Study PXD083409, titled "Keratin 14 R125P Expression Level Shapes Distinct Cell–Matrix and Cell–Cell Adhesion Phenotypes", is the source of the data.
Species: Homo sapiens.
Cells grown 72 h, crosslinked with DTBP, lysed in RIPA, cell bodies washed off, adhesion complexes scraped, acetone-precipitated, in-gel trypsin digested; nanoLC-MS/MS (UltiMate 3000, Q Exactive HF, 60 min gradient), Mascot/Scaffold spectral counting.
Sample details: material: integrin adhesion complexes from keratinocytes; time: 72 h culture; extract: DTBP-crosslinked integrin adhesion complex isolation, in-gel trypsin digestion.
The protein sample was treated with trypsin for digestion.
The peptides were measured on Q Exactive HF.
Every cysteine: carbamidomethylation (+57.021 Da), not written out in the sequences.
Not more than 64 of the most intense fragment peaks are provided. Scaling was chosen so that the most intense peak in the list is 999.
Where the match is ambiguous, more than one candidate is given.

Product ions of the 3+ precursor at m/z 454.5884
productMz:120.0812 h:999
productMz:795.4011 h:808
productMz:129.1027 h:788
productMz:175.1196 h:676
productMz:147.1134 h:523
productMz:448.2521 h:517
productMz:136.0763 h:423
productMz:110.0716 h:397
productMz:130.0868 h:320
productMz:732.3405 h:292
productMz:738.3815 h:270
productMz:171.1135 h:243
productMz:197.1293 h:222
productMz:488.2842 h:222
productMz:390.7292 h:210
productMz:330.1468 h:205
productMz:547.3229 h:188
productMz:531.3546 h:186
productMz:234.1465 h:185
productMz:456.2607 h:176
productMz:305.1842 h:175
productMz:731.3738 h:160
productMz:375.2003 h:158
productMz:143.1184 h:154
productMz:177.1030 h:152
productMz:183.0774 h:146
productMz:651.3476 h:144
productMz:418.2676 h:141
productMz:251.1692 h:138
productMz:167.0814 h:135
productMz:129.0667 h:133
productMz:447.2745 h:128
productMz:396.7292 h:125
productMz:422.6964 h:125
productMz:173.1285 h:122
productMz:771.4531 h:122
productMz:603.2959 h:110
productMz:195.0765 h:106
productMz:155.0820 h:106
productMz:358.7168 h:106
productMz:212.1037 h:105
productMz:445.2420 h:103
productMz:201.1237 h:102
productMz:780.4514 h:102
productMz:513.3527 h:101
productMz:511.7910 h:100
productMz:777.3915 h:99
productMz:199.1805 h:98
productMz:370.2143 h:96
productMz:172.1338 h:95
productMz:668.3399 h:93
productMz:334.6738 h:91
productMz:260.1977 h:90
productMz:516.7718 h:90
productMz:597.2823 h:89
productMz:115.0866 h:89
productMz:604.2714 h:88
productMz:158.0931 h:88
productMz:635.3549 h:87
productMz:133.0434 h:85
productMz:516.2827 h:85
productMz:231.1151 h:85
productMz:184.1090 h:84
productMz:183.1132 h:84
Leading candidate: VRAEM(ox)EVLLASK 0.99
PTMs: oxidation on M5
Chemical formula: C58H104N16O19S
Precursor mass error: +3.6 ppm
Matched intensity: 33%
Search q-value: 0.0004
Protein: Plectin (PLEC, Q15149)
Precursor neutral mass: 1360.743 Da
Residues whose order the peaks leave open: V1-E4
Peak assignments: 120.0812 b2-NH3++; 129.1027 y1-H2O; 147.1134 y1; 130.0868 y1-NH3; 732.3405 b6; 531.3546 y5; 234.1465 y2; 456.2607 b4; 305.1842 y3; 418.2676 y4; 603.2959 b5; 445.2420 y8-NH3++; 201.1237 y4-NH3++; 668.3399 b6-CH4SO